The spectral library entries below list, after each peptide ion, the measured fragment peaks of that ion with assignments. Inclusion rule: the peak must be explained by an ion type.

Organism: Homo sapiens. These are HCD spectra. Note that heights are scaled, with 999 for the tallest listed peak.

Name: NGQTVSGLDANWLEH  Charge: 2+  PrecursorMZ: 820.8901
[1141.528:999] <y(10)>
[300.130:553] <b(3)>
[383.166:495] <b(4)-H2O>
[156.077:389] <y(1)>
[1054.488:325] <y(9)>
[884.393:286] <y(7)>
[1341.642:277] <y(12)>
[401.178:271] <b(4)>
[398.202:225] <y(3)>
[101.071:218] <Imm-Q>
[283.104:210] <b(3)-NH3>
[769.355:206] <y(6)>
[110.072:200] <Imm-H>
[285.119:195] <y(2)>
[384.154:184] <b(4)-NH3>
[482.234:168] <b(5)-H2O>
[698.320:167] <y(5)>
[997.458:148] <y(8)>
[172.072:137] <b(2)>
[584.280:79] <y(4)>
Estimated probability: 99%

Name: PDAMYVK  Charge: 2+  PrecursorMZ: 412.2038
[726.347:999] <y(6)>
[611.321:469] <y(5)>
[147.112:371] <y(1)>
[284.123:348] <b(3)>
[318.111:333] <internal DAM>
[213.086:306] <b(2)>
[130.086:304] <y(1)-NH3>
[129.102:293] <y(1)-H2O>
[185.092:262] <a(2)>
[481.174:245] <internal DAMY>
[246.180:232] <y(2)>
[415.163:220] <b(4)>
[550.232:203] <a(5)>
[409.243:200] <y(3)>
[578.227:188] <b(5)>
[366.147:170] <internal AMY>
[136.075:151] <Imm-Y>
[540.284:125] <y(4)>
[387.168:90] <a(4)>
[295.110:64] <internal MY>
[203.084:46] <internal AM>
[187.071:38] <internal DA>
[267.115:36] <internal MY-CO>
[159.076:32] <internal DA-CO>
Estimated probability: 99%